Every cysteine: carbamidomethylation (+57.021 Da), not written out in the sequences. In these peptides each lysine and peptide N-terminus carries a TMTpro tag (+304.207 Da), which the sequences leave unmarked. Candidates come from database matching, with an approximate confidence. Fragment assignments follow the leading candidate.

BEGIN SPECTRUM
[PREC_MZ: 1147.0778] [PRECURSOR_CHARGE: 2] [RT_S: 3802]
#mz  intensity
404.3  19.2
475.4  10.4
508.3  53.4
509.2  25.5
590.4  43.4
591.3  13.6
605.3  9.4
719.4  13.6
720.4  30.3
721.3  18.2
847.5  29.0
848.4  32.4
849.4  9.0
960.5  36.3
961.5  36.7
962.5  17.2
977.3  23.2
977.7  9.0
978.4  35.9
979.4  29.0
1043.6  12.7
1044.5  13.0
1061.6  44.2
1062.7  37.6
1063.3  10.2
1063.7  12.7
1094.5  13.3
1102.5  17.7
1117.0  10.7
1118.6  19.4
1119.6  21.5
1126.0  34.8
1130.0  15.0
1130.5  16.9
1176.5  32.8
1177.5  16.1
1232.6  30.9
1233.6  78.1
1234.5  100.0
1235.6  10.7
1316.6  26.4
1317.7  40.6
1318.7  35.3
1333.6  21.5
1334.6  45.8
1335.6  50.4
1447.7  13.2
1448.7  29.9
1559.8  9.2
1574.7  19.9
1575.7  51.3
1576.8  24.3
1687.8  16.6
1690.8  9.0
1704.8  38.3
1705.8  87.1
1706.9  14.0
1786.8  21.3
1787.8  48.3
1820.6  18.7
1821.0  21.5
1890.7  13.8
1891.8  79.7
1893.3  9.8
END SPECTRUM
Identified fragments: 404.3 is b1; 475.4 is b2; 508.3 is y4; 590.4 is b3; 591.3 is b3 isotope; 605.3 is y5-H2O; 719.4 is b4; 720.4 is y6; 721.3 is y6 isotope; 847.5 is b5; 960.5 is b6; 977.3 is y8; 1043.6 is b7-H2O; 1044.5 is b7-NH3; 1061.6 is b7; 1062.7 is b7 isotope; 1118.6 is b8; 1232.6 is y11; 1316.6 is y12-NH3 or b10; 1333.6 is y12; 1574.7 is y14
Peptide candidates: {"VADEQLTGPTPCPDYAVR": "near certain, 99%"}
Modifications: only the fixed ones | Theoretical neutral mass: 2292.1381 Da | Mass error: +1.3 ppm | Backbone bonds with an ion: 11 of 17 | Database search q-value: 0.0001 | Source protein: Mycothiol-dependent maleylpyruvate isomerase metal-binding domain-containing protein (KY5_1801c, A0A291Q536) | Location: 21-38 | Species: Streptomyces formicae | Precursor neutral mass: 2292.141 Da | Order taken from the database: P9-T10, P11-C12, P13-D14, Y15-R18

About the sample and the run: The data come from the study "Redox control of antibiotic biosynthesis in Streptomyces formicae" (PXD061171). Taxonomy: Streptomyces formicae. Sample details: material: whole-cell biomass; medium: SFM agar; time: 5 days growth. Proteolytic enzyme: trypsin. Instrument used: Orbitrap Eclipse. Fragmentation used: CID. Low-resolution MS/MS; allow 0.5 m/z on fragment masses.